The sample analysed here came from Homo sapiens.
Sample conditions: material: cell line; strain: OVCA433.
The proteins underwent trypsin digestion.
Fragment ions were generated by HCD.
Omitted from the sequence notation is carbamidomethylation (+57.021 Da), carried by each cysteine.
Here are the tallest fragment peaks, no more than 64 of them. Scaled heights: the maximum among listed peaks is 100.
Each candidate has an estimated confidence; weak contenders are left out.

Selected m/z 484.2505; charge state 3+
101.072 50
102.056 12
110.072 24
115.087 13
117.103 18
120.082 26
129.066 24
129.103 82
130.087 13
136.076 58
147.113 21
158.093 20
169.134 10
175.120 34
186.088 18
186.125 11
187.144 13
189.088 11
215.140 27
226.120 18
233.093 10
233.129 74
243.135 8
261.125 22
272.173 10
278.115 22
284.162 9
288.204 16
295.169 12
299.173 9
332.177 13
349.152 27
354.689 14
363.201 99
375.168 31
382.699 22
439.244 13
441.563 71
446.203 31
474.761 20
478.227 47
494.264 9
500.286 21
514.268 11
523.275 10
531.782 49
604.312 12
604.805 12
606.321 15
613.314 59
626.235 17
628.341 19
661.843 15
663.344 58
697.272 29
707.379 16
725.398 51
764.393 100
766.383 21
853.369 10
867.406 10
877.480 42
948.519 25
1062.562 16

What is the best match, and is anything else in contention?
GAPYNALTGKDSTR, very strong, 99%

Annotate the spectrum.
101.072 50 a2
102.056 12 ?
110.072 24 ?
115.087 13 ?
117.103 18 ?
120.082 26 ?
129.066 24 b2
129.103 82 ?
130.087 13 ?
136.076 58 imm Y
147.113 21 ?
158.093 20 y1-17
169.134 10 ?
175.120 34 y1
186.088 18 int. NA
186.125 11 int. GK
187.144 13 int. LT-28
189.088 11 int. ST
215.140 27 int. LT
226.120 18 b3
233.093 10 ?
233.129 74 int. PY-28
243.135 8 ?
261.125 22 int. PY
272.173 10 ?
278.115 22 int. YN
284.162 9 ?
288.204 16 ?
295.169 12 ?
299.173 9 int. NAL
332.177 13 y6(2+)
349.152 27 int. YNA
354.689 14 ?
363.201 99 y3
375.168 31 int. PYN
382.699 22 y7(2+)
439.244 13 y8(2+)
441.563 71 y12(3+)
446.203 31 int. APYN
474.761 20 y9(2+)
478.227 47 y4
494.264 9 ?
500.286 21 ?
514.268 11 ?
523.275 10 y10-17(2+)
531.782 49 y10(2+)
604.312 12 y11-18(2+)
604.805 12 y11-17(2+)
606.321 15 y5
613.314 59 y11(2+)
626.235 17 ?
628.341 19 ?
661.843 15 y12(2+)
663.344 58 y6
697.272 29 ?
707.379 16 ?
725.398 51 ?
764.393 100 y7
766.383 21 ?
853.369 10 ?
867.406 10 ?
877.480 42 y8
948.519 25 y9
1062.562 16 y10